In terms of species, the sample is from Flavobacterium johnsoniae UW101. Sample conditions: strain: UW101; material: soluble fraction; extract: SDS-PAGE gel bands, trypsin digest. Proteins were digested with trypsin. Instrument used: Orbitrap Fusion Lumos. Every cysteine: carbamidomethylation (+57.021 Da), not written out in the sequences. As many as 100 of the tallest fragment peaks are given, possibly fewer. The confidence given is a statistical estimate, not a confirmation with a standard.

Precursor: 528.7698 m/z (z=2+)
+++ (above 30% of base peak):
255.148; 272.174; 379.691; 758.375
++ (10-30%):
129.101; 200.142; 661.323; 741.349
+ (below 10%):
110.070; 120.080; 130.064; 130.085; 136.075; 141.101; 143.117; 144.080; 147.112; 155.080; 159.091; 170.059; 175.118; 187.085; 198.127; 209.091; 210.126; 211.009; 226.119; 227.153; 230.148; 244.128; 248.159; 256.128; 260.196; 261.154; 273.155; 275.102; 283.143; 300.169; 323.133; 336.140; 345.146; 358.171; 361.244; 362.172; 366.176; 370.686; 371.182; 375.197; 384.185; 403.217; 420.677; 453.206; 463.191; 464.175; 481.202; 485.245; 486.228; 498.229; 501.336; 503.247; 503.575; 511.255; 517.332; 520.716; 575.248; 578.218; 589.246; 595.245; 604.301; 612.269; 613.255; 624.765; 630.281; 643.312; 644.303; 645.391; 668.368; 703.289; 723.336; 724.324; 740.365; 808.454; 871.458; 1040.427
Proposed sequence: M[+15.9949]TYQGVLTK
Estimated probability: 0.90
Close rivals: none in contention
Mods: oxidation on M1
Calculated mass: 1055.5321 Da
Mass error: -6.7 ppm
Explained intensity: 6%
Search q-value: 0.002
Protein match: DUF2797 domain-containing protein (Fjoh_1714, A5FJ82)
Location: 1-9
Protein's organism: Flavobacterium johnsoniae
Order taken from the database: M1-T2, G5-V6
Peak assignments: y1-H2O 129.101; y1-NH3 130.085; Imm-Y 136.075; y1 147.112; y2-H2O 230.148; y2 248.159; y3 361.244; y5 517.332; y6 645.391; y7 808.454
Further peaks fit a co-eluting peptide: WLPGTQNNK [z=2] - y2 261.154; b2 300.169; y3 375.197; y5 604.301; y6 661.323; y7 758.375; y8 871.458